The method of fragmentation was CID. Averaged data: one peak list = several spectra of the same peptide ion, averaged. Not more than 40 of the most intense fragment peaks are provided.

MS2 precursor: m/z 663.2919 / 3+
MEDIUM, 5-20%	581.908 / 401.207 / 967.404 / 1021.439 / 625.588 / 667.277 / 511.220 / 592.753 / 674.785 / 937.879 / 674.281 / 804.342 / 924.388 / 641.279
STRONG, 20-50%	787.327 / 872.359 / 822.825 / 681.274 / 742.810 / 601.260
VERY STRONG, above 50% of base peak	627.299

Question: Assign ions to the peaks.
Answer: 401.207 is y3 | 627.299 is y5 | 787.327 is y6 | 924.388 is y7 | 1021.439 is y8 | 511.220 is y8(2+) | 592.753 is y9(2+) | 674.281 is y10(2+) | 742.810 is y11(2+) | 822.825 is y12(2+) | 872.359 is y13(2+) | 581.908 is y13(3+) | 937.879 is y14(2+) | 625.588 is y14(3+) | 641.279 is b5 | 804.342 is b6 | 967.404 is b7 | 601.260 is b9(2+) | 681.274 is b10(2+) | 674.785 is y10(2+)+i

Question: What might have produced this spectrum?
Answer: LMVC[Carbamidomethyl]HYYPHC[Carbamidomethyl]PEPER 99%